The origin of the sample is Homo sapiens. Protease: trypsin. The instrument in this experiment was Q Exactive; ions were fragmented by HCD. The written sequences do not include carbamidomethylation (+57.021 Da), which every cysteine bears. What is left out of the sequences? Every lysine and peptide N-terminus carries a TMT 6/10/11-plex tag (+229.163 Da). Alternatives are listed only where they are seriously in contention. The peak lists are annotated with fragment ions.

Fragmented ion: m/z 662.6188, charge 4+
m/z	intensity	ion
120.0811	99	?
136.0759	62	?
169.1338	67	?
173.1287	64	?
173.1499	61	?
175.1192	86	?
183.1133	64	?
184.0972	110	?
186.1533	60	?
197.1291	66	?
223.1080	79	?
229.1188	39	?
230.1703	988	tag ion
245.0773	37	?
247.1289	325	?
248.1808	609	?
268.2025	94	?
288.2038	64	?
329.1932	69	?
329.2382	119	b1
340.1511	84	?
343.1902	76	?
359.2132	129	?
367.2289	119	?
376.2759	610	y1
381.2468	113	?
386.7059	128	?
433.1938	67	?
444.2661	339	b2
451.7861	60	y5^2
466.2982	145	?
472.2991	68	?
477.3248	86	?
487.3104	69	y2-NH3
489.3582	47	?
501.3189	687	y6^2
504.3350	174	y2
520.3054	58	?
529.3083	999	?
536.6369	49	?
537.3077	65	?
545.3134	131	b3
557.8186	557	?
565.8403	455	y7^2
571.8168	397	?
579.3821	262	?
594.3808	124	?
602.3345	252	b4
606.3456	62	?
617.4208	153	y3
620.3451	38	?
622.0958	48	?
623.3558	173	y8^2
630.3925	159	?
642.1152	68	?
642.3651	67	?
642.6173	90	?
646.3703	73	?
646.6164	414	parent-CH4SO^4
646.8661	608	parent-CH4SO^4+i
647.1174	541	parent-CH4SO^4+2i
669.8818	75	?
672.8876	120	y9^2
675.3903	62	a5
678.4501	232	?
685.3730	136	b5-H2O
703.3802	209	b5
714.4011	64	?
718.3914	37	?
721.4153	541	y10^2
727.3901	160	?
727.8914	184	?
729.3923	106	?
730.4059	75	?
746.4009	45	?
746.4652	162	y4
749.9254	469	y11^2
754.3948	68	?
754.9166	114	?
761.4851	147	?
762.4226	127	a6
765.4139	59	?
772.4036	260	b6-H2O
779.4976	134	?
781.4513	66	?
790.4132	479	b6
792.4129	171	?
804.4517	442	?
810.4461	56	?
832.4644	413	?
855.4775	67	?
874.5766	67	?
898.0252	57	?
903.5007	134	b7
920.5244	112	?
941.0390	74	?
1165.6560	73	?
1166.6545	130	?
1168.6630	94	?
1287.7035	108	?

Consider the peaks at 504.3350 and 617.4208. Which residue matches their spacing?
Measured gap 113.0858 versus residue mass 113.0841: a match to leucine or isoleucine (L/I).

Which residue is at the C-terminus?
Lysine, written K.

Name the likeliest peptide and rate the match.
VDTGTSLM[+15.9949]VGPVDEVRELQK - 90%

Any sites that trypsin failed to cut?
1, located after R16.

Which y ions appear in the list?
y1, y2, y3, y4, y5, y6, y7, y8, y9, y10 and y11.

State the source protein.
Cathepsin D (CTSD, P07339), residues 294 to 313.